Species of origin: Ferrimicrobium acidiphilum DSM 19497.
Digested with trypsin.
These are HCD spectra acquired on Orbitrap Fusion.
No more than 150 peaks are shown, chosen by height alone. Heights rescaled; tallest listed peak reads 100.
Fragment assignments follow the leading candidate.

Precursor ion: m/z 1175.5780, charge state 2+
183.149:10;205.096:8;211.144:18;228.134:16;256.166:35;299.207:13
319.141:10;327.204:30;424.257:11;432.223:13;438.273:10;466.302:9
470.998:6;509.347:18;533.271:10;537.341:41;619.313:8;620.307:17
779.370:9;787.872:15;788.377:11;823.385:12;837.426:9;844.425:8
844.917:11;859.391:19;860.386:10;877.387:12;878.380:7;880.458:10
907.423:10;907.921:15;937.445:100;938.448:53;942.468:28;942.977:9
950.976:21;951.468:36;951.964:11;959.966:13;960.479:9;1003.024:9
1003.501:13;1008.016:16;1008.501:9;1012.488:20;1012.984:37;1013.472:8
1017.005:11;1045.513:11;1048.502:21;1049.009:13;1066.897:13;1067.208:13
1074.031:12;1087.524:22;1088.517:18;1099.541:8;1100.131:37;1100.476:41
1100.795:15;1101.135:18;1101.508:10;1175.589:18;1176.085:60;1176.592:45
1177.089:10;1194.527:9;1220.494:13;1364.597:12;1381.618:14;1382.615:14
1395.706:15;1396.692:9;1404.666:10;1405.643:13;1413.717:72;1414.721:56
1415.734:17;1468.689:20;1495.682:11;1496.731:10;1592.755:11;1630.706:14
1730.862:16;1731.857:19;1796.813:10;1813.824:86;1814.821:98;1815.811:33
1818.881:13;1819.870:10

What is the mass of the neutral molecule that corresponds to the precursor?
Taking the proton mass 1.00728 off the m/z and then multiplying by 2 gives 2349.141 Da.

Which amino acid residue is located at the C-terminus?
Tryptophan, W.

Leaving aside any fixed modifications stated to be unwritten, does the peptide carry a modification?
No.

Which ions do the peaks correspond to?
205.096 -> y1 +W, 319.141 -> y3 +GG, 432.223 -> y4 +I, 533.271 -> y5 +T, 620.307 -> y6 +S, 937.445 -> y9 +PGY, 1381.618 -> y13, 1813.824 -> y17, 907.423 -> y17++, 1012.488 -> y19++ +PL, 256.166 -> b3 +VGV, 327.204 -> b4 +A, 424.257 -> b5 +P, 537.341 -> b6 +L, 1413.717 -> b14, 1730.862 -> b17 +PGY, 959.966 -> b19++ +ST, 1395.706 -> b14-H2O, 950.976 -> b19-H2O++, 299.207 -> a4, 509.347 -> a6, 1175.589 -> precursor++, 183.149 -> internal PL-CO, 211.144 -> internal PL, 228.134 -> internal GVA, 619.313 -> internal PGYSTI, 907.921 -> y17++ isotope, 938.448 -> y9 isotope, 1012.984 -> y19++ isotope, 1382.615 -> y13 isotope, 1414.721 -> b14 isotope, 1415.734 -> b14 2nd isotope, 1731.857 -> b17 isotope, 1814.821 -> y17 isotope, 1815.811 -> y17 2nd isotope

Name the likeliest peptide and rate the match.
1. VGVAPLPTFSGHSYPGYSTIGGW - almost certain, 99%

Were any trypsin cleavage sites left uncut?
There are none.